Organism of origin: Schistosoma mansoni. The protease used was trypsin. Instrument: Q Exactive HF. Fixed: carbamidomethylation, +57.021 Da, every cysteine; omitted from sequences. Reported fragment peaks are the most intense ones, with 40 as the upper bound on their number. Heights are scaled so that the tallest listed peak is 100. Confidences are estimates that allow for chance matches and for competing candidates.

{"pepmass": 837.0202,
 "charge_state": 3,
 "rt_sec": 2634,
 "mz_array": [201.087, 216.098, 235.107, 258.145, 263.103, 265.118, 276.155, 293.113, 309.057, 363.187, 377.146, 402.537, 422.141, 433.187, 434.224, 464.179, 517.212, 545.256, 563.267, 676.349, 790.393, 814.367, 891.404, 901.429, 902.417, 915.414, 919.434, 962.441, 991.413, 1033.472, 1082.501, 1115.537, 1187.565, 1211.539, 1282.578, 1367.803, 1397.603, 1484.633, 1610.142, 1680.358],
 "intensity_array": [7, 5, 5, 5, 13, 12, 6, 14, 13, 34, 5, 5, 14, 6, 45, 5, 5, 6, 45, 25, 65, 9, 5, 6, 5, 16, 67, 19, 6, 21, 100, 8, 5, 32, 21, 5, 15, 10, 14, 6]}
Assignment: FDNSTASSNTSDAEYENLEASEK (confidence 0.99)
Modifications: none; Elemental formula: C102H153N27O47; Theoretical neutral mass: 2508.0412 Da; Precursor mass error: -1.0 ppm; Backbone bonds with an ion: 15 of 22; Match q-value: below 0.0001; Precursor neutral mass: 2508.039 Da; Residues whose order the peaks leave open: F1-D2, T5-T10, E22-K23
Ions assigned: 276.155 y2 +EK, 363.187 y3 +S, 434.224 y4 +A, 563.267 y5 +E, 676.349 y6 +L, 790.393 y7 +N, 919.434 y8 +E, 1082.501 y9 +Y, 1211.539 y10 +E, 1282.578 y11 +A, 1397.603 y12 +D, 1484.633 y13 +S, 263.103 b2 +FD, 377.146 b3 +N, 464.179 b4 +S, 258.145 y2-H2O, 545.256 y5-H2O, 901.429 y8-H2O, 902.417 y8-NH3, 235.107 a2, 201.087 AE internal, 216.098 NT internal, 265.118 EY-CO internal, 293.113 EY internal